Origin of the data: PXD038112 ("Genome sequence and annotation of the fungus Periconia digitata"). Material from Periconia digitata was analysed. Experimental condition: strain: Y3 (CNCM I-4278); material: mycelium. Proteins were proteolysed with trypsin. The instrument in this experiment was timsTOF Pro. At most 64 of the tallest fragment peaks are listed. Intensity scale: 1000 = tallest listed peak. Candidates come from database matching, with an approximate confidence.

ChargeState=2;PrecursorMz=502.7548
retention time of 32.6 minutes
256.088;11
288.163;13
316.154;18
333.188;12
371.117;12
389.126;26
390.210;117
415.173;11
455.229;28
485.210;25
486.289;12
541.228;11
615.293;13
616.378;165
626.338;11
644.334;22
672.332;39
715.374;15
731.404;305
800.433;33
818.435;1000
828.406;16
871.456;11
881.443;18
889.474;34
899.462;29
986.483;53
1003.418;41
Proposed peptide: DASDLLGWK (high, 99%)
Modified residues: none; Formula: C45H69N11O15; Intensity explained: 83%; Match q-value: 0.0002; From protein: N-acetyltransferase domain-containing protein (PDIGIT_LOCUS3487, A0A9W4U6Q7); Residues: 121-129; Taxon: Periconia digitata; Neutral mass: 1003.495 Da
Matched peaks: 256.088: b3-H2O; 333.188: y2; 371.117: b4-H2O; 389.126: b4; 390.210: y3; 615.293: b6; 616.378: y5; 731.404: y6; 800.433: y7-H2O; 818.435: y7; 871.456: y8-H2O; 889.474: y8